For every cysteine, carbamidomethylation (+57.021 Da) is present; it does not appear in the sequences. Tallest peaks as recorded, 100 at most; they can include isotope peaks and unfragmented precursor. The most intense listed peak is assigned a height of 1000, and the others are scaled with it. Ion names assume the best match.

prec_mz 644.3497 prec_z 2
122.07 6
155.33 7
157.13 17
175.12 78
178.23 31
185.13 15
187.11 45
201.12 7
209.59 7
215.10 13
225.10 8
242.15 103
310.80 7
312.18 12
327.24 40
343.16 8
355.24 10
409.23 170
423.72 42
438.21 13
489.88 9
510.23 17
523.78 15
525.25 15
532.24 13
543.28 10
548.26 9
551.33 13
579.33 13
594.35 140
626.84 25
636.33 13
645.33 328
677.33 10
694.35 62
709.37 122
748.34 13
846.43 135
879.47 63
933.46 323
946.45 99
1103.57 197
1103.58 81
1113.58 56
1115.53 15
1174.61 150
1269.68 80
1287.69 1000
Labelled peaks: 175.12 y1 | 312.18 y2 | 409.23 y3 | 594.35 y5 | 709.37 y6 | 846.43 y7 | 423.72 y7²⁺ | 933.46 y8 | 523.78 y9²⁺ | 1103.57 y10 | 1174.61 y11 | 185.13 b2 | 242.15 b3 | 355.24 b4 | 579.33 b6 | 694.35 b7 | 879.47 b9 | 1113.58 b11 | 543.28 y10-H2O²⁺ | 157.13 a2 | 327.24 a4 | 551.33 a6 | 1287.69 precursor | 201.12 int. LS | 225.10 int. SH | 438.21 int. HDGK
Sequence: LAGLSHDGKPHR
Conf.: near certain
Modifications: none; Molecular formula: C55H90N20O16; Calculated mass: 1286.6844 Da; Precursor error: +0.4 ppm; Share of listed intensity explained: 77%; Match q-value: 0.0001; Neutral mass: 1286.685 Da

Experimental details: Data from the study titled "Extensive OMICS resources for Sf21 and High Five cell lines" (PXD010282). The study's record names Spodoptera frugiperda and Trichoplusia ni. Sample details: strain: High Five; material: cells; extract: tryptic peptides, high pH reversed-phase prefractionated; method: MaxQuant Andromeda peak list, HCD FTMS. The peptides come from proteins digested with trypsin. Processing: isotope clusters collapsed and converted to charge 1; other peaks left as measured.